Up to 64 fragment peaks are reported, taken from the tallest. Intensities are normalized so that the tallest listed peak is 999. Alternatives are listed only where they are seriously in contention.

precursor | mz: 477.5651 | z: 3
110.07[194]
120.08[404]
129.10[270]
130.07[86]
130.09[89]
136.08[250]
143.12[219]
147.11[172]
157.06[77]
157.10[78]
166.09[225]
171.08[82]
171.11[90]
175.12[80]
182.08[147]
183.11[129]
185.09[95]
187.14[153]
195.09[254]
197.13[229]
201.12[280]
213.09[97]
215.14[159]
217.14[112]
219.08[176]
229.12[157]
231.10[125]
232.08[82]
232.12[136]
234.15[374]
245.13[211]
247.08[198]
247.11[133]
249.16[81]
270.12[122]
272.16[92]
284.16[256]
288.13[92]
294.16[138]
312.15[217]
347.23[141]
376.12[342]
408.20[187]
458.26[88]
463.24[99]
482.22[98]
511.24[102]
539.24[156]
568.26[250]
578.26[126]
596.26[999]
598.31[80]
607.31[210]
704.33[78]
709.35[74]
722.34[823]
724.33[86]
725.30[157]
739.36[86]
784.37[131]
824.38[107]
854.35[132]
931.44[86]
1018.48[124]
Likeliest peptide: GHVGGMGIDMEISK
Probability: 0.99
Chemical formula: C59H99N17O20S2; Theoretical neutral mass: 1429.6694 Da; Precursor error: +2.9 ppm; Bonds covered: 10 of 13; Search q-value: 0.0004; Measured neutral mass: 1429.673 Da; Peptide ends: one end was not made by the enzyme
What each peak is:
596.26: b(7)
722.34: y(6)
234.15: y(2)
376.12: internal-DME
129.10: y(1)-H2O
195.09: b(2)
568.26: a(7)
607.31: y(5)
110.07: H immonium
408.20: b(5)
147.11: y(1)
539.24: b(6)
347.23: y(3)
294.16: b(3)
578.26: b(7)-H2O
270.12: b(6)^2+
824.38: b(9)
511.24: a(6)
130.09: y(1)-NH3
458.26: y(4)-H2O
704.33: y(6)-H2O
709.35: b(8)

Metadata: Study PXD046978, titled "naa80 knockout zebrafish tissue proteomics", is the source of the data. The sample was sourced from Danio rerio. Sample conditions: material: gut; genotype: wild type. Proteolysis was carried out with trypsin. The spectra come from Orbitrap Exploris 480, and fragmentation was by HCD.